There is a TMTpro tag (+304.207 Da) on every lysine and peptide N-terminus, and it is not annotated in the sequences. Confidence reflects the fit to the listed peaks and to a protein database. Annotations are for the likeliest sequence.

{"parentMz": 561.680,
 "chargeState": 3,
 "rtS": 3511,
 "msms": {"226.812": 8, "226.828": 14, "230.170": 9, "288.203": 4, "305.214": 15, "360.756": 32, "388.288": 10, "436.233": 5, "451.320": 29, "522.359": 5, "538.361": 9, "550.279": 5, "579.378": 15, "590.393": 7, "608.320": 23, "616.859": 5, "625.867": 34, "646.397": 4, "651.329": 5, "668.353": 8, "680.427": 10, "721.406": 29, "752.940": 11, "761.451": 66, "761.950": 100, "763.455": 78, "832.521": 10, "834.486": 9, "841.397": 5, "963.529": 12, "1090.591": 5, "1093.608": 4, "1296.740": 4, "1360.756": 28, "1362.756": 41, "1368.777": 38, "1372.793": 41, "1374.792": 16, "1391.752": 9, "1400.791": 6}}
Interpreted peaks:
y1 +K	451.320
y3²⁺ +LR	360.756
y6²⁺ +IIE	538.361
y8²⁺ +SE	646.397
b3 +SSE	608.320
b4 +I	721.406
b5 +I	834.486
b6 +E	963.529
b8²⁺ +LR	616.859
y2-NH3	590.393
y4-NH3	832.521
tag ion	305.214
Assignment: SSEIIELRK, near certain
PTMs: only the fixed ones | Formula: C62[13C]14H133N15[15N]4O22 | Intensity explained: 24% | Cleavages seen: 6 of 8 | From protein: DNA gyrase subunit B (gyrB, Q6MRR8) | Precursor neutral mass: 1682.018 Da | Order not shown by the fragments: S2-E3, L7-R8

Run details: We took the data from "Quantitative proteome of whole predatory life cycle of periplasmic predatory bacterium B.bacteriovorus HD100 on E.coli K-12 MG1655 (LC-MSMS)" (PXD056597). organism=Bdellovibrio bacteriovorus HD100. Sample details: strain: HD100 and K-12 MG1655; material: cell pellet; genotype: wild type; medium: Ca/HEPES buffer. Enzyme: trypsin. MS/MS acquired on Orbitrap Fusion Lumos.